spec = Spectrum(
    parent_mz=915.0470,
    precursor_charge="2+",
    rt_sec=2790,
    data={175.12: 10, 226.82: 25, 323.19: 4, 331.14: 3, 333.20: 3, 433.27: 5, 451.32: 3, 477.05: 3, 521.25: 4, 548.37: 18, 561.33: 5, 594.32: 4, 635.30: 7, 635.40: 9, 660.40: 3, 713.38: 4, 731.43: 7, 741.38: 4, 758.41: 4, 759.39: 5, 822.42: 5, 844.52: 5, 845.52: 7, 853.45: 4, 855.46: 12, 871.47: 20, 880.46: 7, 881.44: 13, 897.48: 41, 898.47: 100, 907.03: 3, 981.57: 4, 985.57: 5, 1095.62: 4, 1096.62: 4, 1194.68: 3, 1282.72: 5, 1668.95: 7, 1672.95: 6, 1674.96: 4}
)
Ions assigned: y1 +K(tmtpro) (451.32), y2 +P (548.37), y3 +S (635.40), y6 +HNV (985.57), b1 +(tmtpro)-Q (433.27), b2 +Q (561.33), b3 +V (660.40), b4 +A (731.43), b5 +L (844.52), b6 +H (981.57), b7 +N (1095.62), b8 +V (1194.68), b7 13C (1096.62)
Match: (tmtpro)-QQVALHNVSPK(tmtpro) (confidence 50%); alternatively (tmtpro)-QQVAIHNVSPK(tmtpro) (confidence 50%)
Measured neutral mass: 1828.079 Da

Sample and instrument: In terms of species, the sample is from Bdellovibrio bacteriovorus HD100. Experimental condition: strain: HD100 and K-12 MG1655; material: cell pellet; genotype: wild type; medium: Ca/HEPES buffer. Digestion protease: trypsin. Acquisition was done on Orbitrap Fusion Lumos.